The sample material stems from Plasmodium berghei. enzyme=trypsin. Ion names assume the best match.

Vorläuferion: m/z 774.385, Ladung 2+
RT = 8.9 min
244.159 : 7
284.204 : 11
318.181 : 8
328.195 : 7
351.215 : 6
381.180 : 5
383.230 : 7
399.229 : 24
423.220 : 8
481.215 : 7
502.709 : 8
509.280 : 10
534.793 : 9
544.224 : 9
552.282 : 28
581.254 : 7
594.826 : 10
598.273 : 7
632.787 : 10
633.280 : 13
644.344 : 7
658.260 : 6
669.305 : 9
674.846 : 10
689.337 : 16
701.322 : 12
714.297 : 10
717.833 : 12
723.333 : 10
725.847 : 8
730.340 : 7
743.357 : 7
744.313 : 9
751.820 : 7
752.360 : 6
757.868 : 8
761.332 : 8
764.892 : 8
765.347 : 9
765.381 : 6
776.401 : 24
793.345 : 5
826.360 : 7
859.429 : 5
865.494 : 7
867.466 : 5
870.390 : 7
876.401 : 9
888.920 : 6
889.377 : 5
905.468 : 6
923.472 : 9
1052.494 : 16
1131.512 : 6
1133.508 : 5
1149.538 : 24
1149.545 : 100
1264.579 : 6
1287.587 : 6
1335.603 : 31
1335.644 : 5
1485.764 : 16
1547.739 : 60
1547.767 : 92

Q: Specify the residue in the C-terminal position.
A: K, lysine.

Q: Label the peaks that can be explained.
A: y4 = 552.282, y5 +H = 689.337, y8 +FTD = 1052.494, y9 +P = 1149.538, y10 +D = 1264.579, y10++ = 632.787, y11 +A = 1335.603, y12++ +V = 717.833, b3 +LVA = 284.204, b4 +D = 399.229, b8 = 859.429, b11 +HYQ = 1287.587, b12++ +N = 701.322, y9-H2O = 1131.512, p-H2O++ = 765.381, p = 1547.767, internal PFTDHY = 761.332

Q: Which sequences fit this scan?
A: LVADPFTDHYQNK
Match probability: 0.99